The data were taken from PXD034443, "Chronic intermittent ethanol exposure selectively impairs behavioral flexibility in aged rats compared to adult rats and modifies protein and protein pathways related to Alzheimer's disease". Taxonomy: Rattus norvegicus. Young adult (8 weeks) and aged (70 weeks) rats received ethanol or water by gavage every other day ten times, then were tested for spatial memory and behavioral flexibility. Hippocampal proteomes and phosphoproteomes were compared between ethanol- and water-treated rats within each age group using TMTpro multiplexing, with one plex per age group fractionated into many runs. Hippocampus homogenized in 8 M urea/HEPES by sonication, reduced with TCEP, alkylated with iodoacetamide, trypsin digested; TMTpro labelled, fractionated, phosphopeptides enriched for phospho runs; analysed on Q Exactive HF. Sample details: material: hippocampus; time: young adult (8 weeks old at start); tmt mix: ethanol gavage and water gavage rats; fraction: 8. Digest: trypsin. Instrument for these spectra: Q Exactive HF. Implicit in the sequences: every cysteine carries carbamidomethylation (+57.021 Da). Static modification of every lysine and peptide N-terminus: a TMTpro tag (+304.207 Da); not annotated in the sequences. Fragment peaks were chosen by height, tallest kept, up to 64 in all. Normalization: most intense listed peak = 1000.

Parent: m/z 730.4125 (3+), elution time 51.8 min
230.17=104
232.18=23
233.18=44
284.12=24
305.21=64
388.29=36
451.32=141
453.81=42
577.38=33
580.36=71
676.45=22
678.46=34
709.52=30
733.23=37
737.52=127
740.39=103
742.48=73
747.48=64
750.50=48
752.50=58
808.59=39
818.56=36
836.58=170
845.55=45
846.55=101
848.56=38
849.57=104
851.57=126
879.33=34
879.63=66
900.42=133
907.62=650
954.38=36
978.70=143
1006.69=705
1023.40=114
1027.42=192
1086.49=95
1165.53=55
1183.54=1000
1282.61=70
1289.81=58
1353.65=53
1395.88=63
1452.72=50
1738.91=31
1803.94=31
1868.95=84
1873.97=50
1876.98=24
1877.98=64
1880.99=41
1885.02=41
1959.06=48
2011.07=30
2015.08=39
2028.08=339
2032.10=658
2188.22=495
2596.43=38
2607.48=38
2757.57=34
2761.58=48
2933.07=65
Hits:
1. KVAVPGECCEK	99%
Calculated mass: 2188.2166 Da; Precursor error: -0.4 ppm; Bond coverage: 9 of 10; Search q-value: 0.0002; Source protein: CCN family member 3 (Ccn3, Q9QZQ5); Neutral mass: 2188.216 Da; Residues whose order the peaks leave open: G6-E7
Peak assignments: 1183.54: y7, 1006.69: b4, 907.62: b3, 836.58: b2, 978.70: a4, 451.32: y1, 900.42: y4, 737.52: b1, 740.39: y3, 1086.49: y6, 580.36: y2, 1282.61: y8, 879.63: a3, 305.21: intact tag, 1289.81: b7, 1165.53: y7-H2O, 1353.65: y9, 1452.72: y10, 808.59: a2, 733.23: internal-PGECCE, 1738.91: b10, 709.52: a1, 284.12: internal-PGE